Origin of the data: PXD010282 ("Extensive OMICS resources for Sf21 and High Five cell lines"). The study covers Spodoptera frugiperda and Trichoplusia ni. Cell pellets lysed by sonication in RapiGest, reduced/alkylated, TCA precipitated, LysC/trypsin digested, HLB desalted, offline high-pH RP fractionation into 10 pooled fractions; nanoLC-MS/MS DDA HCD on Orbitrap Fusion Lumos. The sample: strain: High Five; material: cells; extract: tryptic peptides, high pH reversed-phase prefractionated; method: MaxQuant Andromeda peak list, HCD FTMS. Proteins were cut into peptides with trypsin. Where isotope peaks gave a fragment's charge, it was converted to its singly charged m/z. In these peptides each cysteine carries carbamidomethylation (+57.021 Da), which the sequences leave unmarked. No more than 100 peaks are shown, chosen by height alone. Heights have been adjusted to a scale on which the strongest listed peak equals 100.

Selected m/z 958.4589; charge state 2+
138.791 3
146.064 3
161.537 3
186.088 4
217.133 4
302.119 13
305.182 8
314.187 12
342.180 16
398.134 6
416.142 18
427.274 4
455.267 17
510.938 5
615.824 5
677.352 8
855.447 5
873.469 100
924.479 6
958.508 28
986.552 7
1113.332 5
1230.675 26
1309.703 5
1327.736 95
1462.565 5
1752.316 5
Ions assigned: 305.18 is y3 +SAK, 677.35 is y7, 873.47 is y9 +PV, 986.55 is y10 +L, 1230.68 is y12 +PF, 1327.74 is y13 +P, 302.12 is b2 +[+42.0106]-MQ, 146.06 is a1, 186.09 is internal QG, 342.18 is internal PPF, 416.14 is internal QGDD, 455.27 is internal PPFL
Call: [+42.0106]-MQGDDPPFLPVGTDVSAK
How sure: 90%
Modifications: acetylation on the N-terminus | Molecular formula: C84H130N20O29S | Calculated mass: 1914.9033 Da | Precursor mass error: -0.0 ppm | Share of listed intensity explained: 76% | Bond coverage: 7 of 17 | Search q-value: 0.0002 | Neutral mass: 1914.903 Da